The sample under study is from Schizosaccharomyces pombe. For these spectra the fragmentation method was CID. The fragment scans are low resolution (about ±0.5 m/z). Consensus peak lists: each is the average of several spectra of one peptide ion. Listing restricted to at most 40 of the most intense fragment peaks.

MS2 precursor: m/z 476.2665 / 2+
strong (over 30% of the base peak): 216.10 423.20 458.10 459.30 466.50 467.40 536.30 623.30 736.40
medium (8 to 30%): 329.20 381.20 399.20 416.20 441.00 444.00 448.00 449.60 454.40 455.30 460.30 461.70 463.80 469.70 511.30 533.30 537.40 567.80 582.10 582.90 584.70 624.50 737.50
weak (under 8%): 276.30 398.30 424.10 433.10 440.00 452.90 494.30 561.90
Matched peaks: 276.30 = y2 +TR, 423.20 = y3 +F, 536.30 = y4 +I, 623.30 = y5 +S, 736.40 = y6 +L, 216.10 = b2 +TN, 329.20 = b3 +L, 416.20 = b4 +S, 398.30 = b4-H2O, 399.20 = b4-NH3, 511.30 = b5-H2O, 424.10 = y3 isotope, 537.40 = y4 isotope, 737.50 = y6 isotope
Candidate: TNLSIFTR (confidence 0.99)
PTMs: none
Calculated monoisotopic mass: 950.5185 Da
Matched intensity: 47%
Cleavages seen: 5 of 7
Source protein: Sorting nexin-4 (snx4, O14243)
Residues the ladder does not order: T1-N2, T7-R8